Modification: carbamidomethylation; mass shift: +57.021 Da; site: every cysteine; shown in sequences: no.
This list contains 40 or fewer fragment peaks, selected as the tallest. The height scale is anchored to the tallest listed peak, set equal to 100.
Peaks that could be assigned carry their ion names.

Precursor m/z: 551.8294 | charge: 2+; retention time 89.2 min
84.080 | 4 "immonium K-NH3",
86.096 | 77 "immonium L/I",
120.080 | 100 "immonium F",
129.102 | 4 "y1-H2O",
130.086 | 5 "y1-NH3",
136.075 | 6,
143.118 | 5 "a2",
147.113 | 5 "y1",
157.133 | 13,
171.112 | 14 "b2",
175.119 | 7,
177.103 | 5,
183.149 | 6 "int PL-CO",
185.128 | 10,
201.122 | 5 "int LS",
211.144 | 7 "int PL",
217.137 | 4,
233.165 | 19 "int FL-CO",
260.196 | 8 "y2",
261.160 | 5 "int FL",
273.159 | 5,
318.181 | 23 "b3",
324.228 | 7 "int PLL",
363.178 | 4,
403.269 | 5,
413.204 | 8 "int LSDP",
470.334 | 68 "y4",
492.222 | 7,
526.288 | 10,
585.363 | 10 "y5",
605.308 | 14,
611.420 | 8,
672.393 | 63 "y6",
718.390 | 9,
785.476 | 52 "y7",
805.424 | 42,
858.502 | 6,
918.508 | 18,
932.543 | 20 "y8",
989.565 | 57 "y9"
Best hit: LGFLSDPLLK
Chance of being right: 0.99
Modifications: none
Chemical formula: C53H87N11O14
Calculated mass: 1101.6434 Da
Cleavages seen: 8 of 9
From protein: Transmembrane protein (TGME49_220890, S8FDY4)
Position in protein: 413-422
Taxon: Toxoplasma gondii
Further peaks fit a co-eluting peptide: ALISILEGMR, 2+, precursor 551.82. Ions: 175.119 (y1), 185.128 (b2), 363.178 (y3), 492.222 (y4), 605.308 (y5), 718.390 (y6), 805.424 (y7), 918.508 (y8)

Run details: The biological source of the sample is Toxoplasma gondii ME49. Recorded for this sample: strain: ME49; extract: in-gel tryptic digest. Digest: trypsin. The mass spectrometer was Orbitrap Eclipse.